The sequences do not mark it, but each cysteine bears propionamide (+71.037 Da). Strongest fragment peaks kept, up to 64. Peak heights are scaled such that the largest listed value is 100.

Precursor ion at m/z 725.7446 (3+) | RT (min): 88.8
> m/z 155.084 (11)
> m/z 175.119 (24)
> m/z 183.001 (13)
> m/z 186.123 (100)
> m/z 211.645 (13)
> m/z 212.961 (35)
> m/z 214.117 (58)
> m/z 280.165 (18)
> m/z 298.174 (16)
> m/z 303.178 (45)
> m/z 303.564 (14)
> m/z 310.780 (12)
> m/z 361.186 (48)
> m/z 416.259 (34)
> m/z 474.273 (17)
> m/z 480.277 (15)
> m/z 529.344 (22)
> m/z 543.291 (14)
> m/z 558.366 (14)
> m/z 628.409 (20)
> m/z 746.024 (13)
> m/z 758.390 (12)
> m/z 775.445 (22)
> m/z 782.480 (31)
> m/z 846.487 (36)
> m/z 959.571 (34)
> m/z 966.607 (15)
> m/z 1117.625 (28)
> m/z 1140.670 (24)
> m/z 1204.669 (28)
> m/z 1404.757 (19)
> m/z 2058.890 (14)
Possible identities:
1. NVFISPLSISSALAM(ox)VLLGAR (0.99)
PTMs: oxidation on M15; Calculated monoisotopic mass: 2174.2133 Da; Cleavages seen: 13 of 20; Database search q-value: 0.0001; From protein: Serpin B6 (SERPINB6, A0A3Q1MJK1); Measured neutral mass: 2174.212 Da; Order not fixed by the main ion series: N1-V2, S5-I9, S11-A12, G19-A20
Assigned peaks: y1 = 175.119, y3 = 303.178, y4 = 416.259, y5 = 529.344, y6 = 628.409, y7 = 775.445, y8 = 846.487, y9 = 959.571, y11 = 1117.625, y12 = 1204.669, b2 = 214.117, b3 = 361.186, b4 = 474.273, y10-CH4SO = 966.607, y12-CH4SO = 1140.670, b5-H2O = 543.291, a2 = 186.123, ISP-H2O internal = 280.165, ISP internal = 298.174

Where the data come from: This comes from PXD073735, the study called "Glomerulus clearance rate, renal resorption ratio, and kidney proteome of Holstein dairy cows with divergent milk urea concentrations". Sample organism: Bos taurus. Experimental condition: strain: German Holstein; material: kidney cortex and medulla; medium: total mixed ration, 15% crude protein. The digestion used trypsin. Data were collected on Q Exactive HF.